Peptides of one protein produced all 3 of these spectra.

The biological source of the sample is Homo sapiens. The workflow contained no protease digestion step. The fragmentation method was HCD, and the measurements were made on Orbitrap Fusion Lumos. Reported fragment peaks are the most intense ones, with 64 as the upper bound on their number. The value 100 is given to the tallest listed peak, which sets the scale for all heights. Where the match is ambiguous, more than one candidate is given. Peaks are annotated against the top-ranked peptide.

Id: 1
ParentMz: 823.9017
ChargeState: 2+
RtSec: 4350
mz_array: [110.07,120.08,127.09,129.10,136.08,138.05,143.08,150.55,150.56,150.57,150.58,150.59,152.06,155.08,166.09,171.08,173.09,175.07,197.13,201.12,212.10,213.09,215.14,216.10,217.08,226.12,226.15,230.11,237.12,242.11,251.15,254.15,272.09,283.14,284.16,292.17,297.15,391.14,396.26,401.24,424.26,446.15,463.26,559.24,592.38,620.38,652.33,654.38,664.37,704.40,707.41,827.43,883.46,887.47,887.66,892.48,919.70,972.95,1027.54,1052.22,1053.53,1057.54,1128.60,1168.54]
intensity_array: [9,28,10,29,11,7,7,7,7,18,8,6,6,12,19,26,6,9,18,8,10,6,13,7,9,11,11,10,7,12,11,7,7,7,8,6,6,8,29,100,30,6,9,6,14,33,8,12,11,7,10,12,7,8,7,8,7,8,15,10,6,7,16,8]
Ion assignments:
166.09	y1
237.12	y2
664.37	y6
827.43	y7
1027.54	y9
1128.60	y10
175.07	b2
391.14	b4
1168.54	b11
272.09	b3-H2O
120.08	imm(F)
136.08	imm(Y)
Peptide: SSDTQTSLYKGLEAF (confidence 99%)

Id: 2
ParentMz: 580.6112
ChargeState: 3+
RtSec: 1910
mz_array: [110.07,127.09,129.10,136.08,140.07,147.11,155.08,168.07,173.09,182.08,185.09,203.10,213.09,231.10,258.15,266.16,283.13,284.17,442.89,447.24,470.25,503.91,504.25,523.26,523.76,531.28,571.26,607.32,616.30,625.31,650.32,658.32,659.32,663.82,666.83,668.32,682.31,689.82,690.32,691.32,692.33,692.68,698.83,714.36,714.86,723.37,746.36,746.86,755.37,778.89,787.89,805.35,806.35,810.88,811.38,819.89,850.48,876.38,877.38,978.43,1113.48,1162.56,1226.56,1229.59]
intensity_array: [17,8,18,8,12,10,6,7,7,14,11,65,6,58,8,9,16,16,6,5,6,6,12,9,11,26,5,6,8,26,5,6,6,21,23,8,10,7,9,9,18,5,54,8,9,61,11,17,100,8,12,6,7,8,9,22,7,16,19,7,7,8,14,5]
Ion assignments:
147.11	y1
284.17	y2
447.24	y3
504.25	y7++
625.31	y9++
698.83	y10++
755.37	y11++
503.91	y11+++
819.89	y12++
231.10	b2
129.10	y1-H2O
266.16	y2-H2O
616.30	y9-H2O++
666.83	y10-CH4SO++
689.82	y10-H2O++
690.32	y10-NH3++
723.37	y11-CH4SO++
746.36	y11-H2O++
746.86	y11-NH3++
787.89	y12-CH4SO++
810.88	y12-H2O++
811.38	y12-NH3++
213.09	b2-H2O
1229.59	b10-CH4SO
203.10	a2
110.07	imm(H)
136.08	imm(Y)
Peptide: TEIM[+15.9949]NQREQFYHK (confidence 99%)

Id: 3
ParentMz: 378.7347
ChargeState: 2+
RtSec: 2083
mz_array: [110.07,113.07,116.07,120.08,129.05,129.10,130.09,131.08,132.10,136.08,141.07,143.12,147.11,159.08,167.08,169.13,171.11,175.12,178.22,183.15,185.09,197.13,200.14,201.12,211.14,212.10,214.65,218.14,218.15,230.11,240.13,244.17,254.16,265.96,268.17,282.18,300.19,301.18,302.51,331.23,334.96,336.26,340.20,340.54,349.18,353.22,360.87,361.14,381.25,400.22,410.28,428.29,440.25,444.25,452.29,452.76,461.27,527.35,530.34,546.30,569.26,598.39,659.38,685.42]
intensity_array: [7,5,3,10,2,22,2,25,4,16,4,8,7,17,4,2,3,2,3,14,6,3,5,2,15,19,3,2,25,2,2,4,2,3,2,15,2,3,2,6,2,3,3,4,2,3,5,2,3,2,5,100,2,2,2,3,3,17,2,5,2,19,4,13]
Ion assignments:
147.11	y1
218.15	y2
331.23	y3
428.29	y4
214.65	y4++
527.35	y5
598.39	y6
685.42	y7
159.08	b2
230.11	b3
129.10	y1-H2O
130.09	y1-NH3
200.14	y2-H2O
201.12	y2-NH3
410.28	y4-H2O
141.07	b2-H2O
212.10	b3-H2O
131.08	a2
143.12	int(AV-CO)
169.13	int(VP-CO)
171.11	int(AV)
183.15	int(PL-CO)
197.13	int(VP)
211.14	int(PL)
268.17	int(AVP)
282.18	int(PLA)
381.25	int(AVPL)
Peptide: ASAVPLAK (confidence 99%)

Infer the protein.
Hydroxymethylglutaryl-CoA synthase, mitochondrial (HMGCS2, P54868).

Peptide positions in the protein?
ASAVPLAK (39-46), SSDTQTSLYKGLEAF (324-338), TEIMNQREQFYHK (461-473).

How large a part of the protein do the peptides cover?
The covered part amounts to 36 of 508 residues (7%).